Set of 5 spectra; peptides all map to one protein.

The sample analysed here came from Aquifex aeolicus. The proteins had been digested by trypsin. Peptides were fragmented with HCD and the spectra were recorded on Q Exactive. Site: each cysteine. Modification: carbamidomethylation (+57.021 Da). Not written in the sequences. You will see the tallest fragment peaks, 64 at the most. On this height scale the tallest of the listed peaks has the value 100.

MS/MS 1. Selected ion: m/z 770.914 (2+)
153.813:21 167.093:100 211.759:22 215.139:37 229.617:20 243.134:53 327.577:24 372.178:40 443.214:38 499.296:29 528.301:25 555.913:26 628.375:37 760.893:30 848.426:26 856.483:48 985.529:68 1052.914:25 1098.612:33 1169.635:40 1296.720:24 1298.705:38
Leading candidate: IEEALEEVPRVEK
Probability: 99%
Annotation:
153.813 21 unknown
167.093 100 unknown
211.759 22 unknown
215.139 37 a2+
229.617 20 unknown
243.134 53 b2+
327.577 24 unknown
372.178 40 b3+
443.214 38 b4+
499.296 29 unknown
528.301 25 unknown
555.913 26 unknown
628.375 37 y5+
760.893 30 unknown
848.426 26 unknown
856.483 48 y7+
985.529 68 y8+
1052.914 25 unknown
1098.612 33 y9+
1169.635 40 y10+
1296.720 24 unknown
1298.705 38 y11+

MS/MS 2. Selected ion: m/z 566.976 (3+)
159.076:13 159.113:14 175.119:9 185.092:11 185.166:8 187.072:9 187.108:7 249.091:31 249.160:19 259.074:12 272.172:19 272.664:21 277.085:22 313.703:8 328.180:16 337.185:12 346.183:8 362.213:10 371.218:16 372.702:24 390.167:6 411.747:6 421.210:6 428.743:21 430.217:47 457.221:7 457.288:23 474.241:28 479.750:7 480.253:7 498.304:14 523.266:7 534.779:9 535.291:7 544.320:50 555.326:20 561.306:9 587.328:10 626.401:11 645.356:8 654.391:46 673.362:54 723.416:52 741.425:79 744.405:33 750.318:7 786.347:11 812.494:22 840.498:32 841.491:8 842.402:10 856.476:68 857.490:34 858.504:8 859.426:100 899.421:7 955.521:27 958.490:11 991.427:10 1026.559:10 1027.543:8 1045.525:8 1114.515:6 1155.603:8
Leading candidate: VRIEGVSVDAESGKPR
Probability: 99%
Annotation:
159.076 13 internal EG-CO
159.113 14 internal VS-CO
175.119 9 y1+
185.092 11 unknown
185.166 8 unknown
187.072 9 internal EG
187.108 7 internal VS
249.091 31 unknown
249.160 19 unknown
259.074 12 unknown
272.172 19 y2+
272.664 21 y5++
277.085 22 unknown
313.703 8 unknown
328.180 16 y6-H2O++
337.185 12 y6++
346.183 8 unknown
362.213 10 b7-H2O++
371.218 16 b7++
372.702 24 y7++
390.167 6 unknown
411.747 6 b8-H2O++
421.210 6 y8-H2O++
428.743 21 unknown
430.217 47 y8++
457.221 7 unknown
457.288 23 y4+
474.241 28 unknown
479.750 7 y9++
480.253 7 y9++ 13C
498.304 14 b4+
523.266 7 y10++
534.779 9 unknown
535.291 7 unknown
544.320 50 y5+
555.326 20 b5+
561.306 9 prec-NH3+++
587.328 10 unknown
626.401 11 a6+
645.356 8 unknown
654.391 46 b6+
673.362 54 y6+
723.416 52 b7-H2O+
741.425 79 b7+
744.405 33 y7+
750.318 7 unknown
786.347 11 unknown
812.494 22 a8+
840.498 32 b8+
841.491 8 unknown
842.402 10 y8-NH3+
856.476 68 unknown
857.490 34 unknown
858.504 8 unknown
859.426 100 y8+
899.421 7 unknown
955.521 27 b9+
958.490 11 y9+
991.427 10 unknown
1026.559 10 b10+
1027.543 8 unknown
1045.525 8 y10+
1114.515 6 unknown
1155.603 8 b11+

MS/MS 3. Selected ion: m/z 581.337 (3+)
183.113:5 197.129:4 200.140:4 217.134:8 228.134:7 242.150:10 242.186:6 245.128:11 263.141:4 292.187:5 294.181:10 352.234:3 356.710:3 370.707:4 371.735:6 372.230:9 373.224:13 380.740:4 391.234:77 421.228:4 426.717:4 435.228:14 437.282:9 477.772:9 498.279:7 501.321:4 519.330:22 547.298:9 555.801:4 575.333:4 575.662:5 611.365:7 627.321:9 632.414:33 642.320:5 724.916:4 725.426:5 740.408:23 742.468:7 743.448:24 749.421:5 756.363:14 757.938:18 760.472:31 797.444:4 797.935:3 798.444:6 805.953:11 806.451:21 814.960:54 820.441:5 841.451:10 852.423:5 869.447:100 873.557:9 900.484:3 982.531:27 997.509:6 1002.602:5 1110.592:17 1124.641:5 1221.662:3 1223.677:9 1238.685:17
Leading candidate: INNRLEEIQLKPFK
Probability: 99%
Annotation:
183.113 5 unknown
197.129 4 unknown
200.140 4 a2+
217.134 8 internal PF-CO
228.134 7 b2+
242.150 10 internal IQ
242.186 6 internal LK
245.128 11 internal PF
263.141 4 unknown
292.187 5 unknown
294.181 10 y2+
352.234 3 unknown
356.710 3 unknown
370.707 4 b6++
371.735 6 unknown
372.230 9 y6-NH3++
373.224 13 y3-H2O+
380.740 4 y6++
391.234 77 y3+
421.228 4 unknown
426.717 4 b7-NH3++
435.228 14 b7++
437.282 9 y7++
477.772 9 unknown
498.279 7 b4+
501.321 4 y4-H2O+
519.330 22 y4+
547.298 9 unknown
555.801 4 b9++
575.333 4 prec-H2O+++
575.662 5 prec-NH3+++
611.365 7 b5+
627.321 9 unknown
632.414 33 y5+
642.320 5 unknown
724.916 4 b12++
725.426 5 unknown
740.408 23 b6+
742.468 7 unknown
743.448 24 y6-NH3+
749.421 5 y12-NH3++
756.363 14 unknown
757.938 18 y12++
760.472 31 y6+
797.444 4 unknown
797.935 3 unknown
798.444 6 b13++
805.953 11 y13-H2O++
806.451 21 y13-NH3++
814.960 54 y13++
820.441 5 unknown
841.451 10 a7+
852.423 5 b7-NH3+
869.447 100 b7+
873.557 9 y7+
900.484 3 unknown
982.531 27 b8+
997.509 6 unknown
1002.602 5 y8+
1110.592 17 b9+
1124.641 5 unknown
1221.662 3 unknown
1223.677 9 b10+
1238.685 17 unknown

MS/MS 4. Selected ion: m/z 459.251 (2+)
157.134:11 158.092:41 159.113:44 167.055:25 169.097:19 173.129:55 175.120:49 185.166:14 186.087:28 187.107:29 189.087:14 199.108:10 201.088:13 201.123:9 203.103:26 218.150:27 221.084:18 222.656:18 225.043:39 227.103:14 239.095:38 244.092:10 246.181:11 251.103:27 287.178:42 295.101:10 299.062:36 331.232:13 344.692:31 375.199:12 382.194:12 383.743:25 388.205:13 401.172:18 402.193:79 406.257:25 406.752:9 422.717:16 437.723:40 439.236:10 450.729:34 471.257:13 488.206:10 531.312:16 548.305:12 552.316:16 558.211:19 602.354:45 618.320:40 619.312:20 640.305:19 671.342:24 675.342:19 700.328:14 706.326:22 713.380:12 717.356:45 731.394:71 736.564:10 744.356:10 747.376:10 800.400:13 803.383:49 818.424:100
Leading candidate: VSEAAEIAK
Probability: 99%
Annotation:
157.134 11 unknown
158.092 41 unknown
159.113 44 a2+
167.055 25 unknown
169.097 19 b2-H2O+
173.129 55 unknown
175.120 49 unknown
185.166 14 unknown
186.087 28 unknown
187.107 29 b2+
189.087 14 unknown
199.108 10 unknown
201.088 13 unknown
201.123 9 y2-NH3+
203.103 26 unknown
218.150 27 y2+
221.084 18 unknown
222.656 18 unknown
225.043 39 unknown
227.103 14 unknown
239.095 38 unknown
244.092 10 unknown
246.181 11 unknown
251.103 27 unknown
287.178 42 unknown
295.101 10 unknown
299.062 36 unknown
331.232 13 y3+
344.692 31 unknown
375.199 12 unknown
382.194 12 unknown
383.743 25 unknown
388.205 13 unknown
401.172 18 unknown
402.193 79 unknown
406.257 25 unknown
406.752 9 unknown
422.717 16 unknown
437.723 40 unknown
439.236 10 unknown
450.729 34 prec-NH3++
471.257 13 unknown
488.206 10 unknown
531.312 16 y5+
548.305 12 unknown
552.316 16 unknown
558.211 19 unknown
602.354 45 y6+
618.320 40 unknown
619.312 20 unknown
640.305 19 unknown
671.342 24 unknown
675.342 19 unknown
700.328 14 unknown
706.326 22 unknown
713.380 12 y7-H2O+
717.356 45 unknown
731.394 71 y7+
736.564 10 unknown
744.356 10 unknown
747.376 10 unknown
800.400 13 unknown
803.383 49 unknown
818.424 100 y8+

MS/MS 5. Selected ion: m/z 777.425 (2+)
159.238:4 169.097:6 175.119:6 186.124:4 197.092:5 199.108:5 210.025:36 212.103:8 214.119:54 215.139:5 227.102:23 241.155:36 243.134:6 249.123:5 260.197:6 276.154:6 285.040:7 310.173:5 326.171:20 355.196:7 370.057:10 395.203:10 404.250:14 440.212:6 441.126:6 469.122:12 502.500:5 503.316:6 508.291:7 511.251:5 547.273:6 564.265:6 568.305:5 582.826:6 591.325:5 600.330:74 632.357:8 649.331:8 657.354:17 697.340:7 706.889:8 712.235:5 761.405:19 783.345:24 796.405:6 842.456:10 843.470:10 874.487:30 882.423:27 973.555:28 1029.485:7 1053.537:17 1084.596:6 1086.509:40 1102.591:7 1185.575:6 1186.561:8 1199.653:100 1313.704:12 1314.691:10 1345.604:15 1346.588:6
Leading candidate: [Acetyl]-VVNPEVIEEVKEK
Probability: 99%
Annotation:
159.238 4 unknown
169.097 6 unknown
175.119 6 unknown
186.124 4 internal VN-CO
197.092 5 unknown
199.108 5 internal PE-CO
210.025 36 unknown
212.103 8 internal NP
214.119 54 internal VN
215.139 5 internal IE-CO
227.102 23 internal PE
241.155 36 b2+
243.134 6 internal IE
249.123 5 unknown
260.197 6 unknown
276.154 6 y2+
285.040 7 unknown
310.173 5 unknown
326.171 20 internal PEV
355.196 7 b3+
370.057 10 unknown
395.203 10 unknown
404.250 14 y3+
440.212 6 internal VNPE
441.126 6 unknown
469.122 12 unknown
502.500 5 unknown
503.316 6 y4+
508.291 7 unknown
511.251 5 unknown
547.273 6 unknown
564.265 6 b5-NH3+
568.305 5 unknown
582.826 6 unknown
591.325 5 y10-H2O++
600.330 74 y10++
632.357 8 y5+
649.331 8 unknown
657.354 17 y11++
697.340 7 internal PEVIEE
706.889 8 y12++
712.235 5 unknown
761.405 19 y6+
783.345 24 unknown
796.405 6 unknown
842.456 10 unknown
843.470 10 unknown
874.487 30 y7+
882.423 27 unknown
973.555 28 y8+
1029.485 7 unknown
1053.537 17 unknown
1084.596 6 y9-H2O+
1086.509 40 unknown
1102.591 7 y9+
1185.575 6 unknown
1186.561 8 unknown
1199.653 100 y10+
1313.704 12 y11+
1314.691 10 unknown
1345.604 15 unknown
1346.588 6 unknown

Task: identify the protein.
Pyruvate carboxylase c-terminal domain (pycA, O67484).

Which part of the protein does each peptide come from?
VVNPEVIEEVKEK (2-14), VSEAAEIAK (288-296), IEEALEEVPRVEK (342-354), VRIEGVSVDAESGKPR (516-531), INNRLEEIQLKPFK (537-550).

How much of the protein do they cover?
65 of 655 residues, which is 10%.